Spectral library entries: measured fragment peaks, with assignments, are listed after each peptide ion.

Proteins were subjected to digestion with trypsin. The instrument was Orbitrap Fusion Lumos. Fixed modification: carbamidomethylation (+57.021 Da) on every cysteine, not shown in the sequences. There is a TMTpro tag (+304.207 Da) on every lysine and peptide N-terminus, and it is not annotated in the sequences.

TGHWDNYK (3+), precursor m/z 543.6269
159.091 ... 75.2 [W immonium]
226.822 ... 51.3
230.170 ... 12.4
232.178 ... 6.8
233.179 ... 14.7
285.087 ... 6.4
286.677 ... 37.9
300.674 ... 20.8 [b3^2]
302.113 ... 6.3 [int WD]
305.214 ... 24.5 [intact tag]
345.190 ... 4.7
379.717 ... 6.1
387.236 ... 6.5
388.287 ... 14.8
392.253 ... 4.6
393.715 ... 9.0 [b4^2]
406.261 ... 13.8 [b1]
420.243 ... 9.2
451.228 ... 49.2 [b5^2]
451.320 ... 69.2 [y1]
463.284 ... 79.3 [b2]
484.289 ... 59.7
499.737 ... 8.5 [b6-17^2]
508.249 ... 16.5 [b6^2]
537.954 ... 8.5 [precursor-17^3]
548.374 ... 61.7
572.347 ... 41.3 [a3]
600.342 ... 100.0 [b3]
604.896 ... 8.5
614.383 ... 35.7 [y2]
661.457 ... 13.3
662.253 ... 8.8
694.368 ... 6.2
698.424 ... 6.2
699.931 ... 5.1
728.426 ... 37.4 [y3]
733.948 ... 41.8
734.447 ... 60.6
736.954 ... 29.9
737.454 ... 50.6
806.439 ... 11.2
811.449 ... 4.7
812.455 ... 4.8
813.455 ... 9.2
825.312 ... 5.3
826.426 ... 5.9 [y4-17]
843.453 ... 33.2 [y4]
912.351 ... 6.9
919.520 ... 9.1
920.517 ... 11.1
924.537 ... 6.2
926.535 ... 8.8
928.522 ... 8.8
967.566 ... 12.9
1029.533 ... 6.5 [y5]
1052.664 ... 4.7
1080.659 ... 5.3
1163.674 ... 3.6
1235.719 ... 3.9
1305.756 ... 19.0
1307.752 ... 17.1
1315.785 ... 8.2
1317.791 ... 12.5
1319.777 ... 18.9
Posterior probability: 99%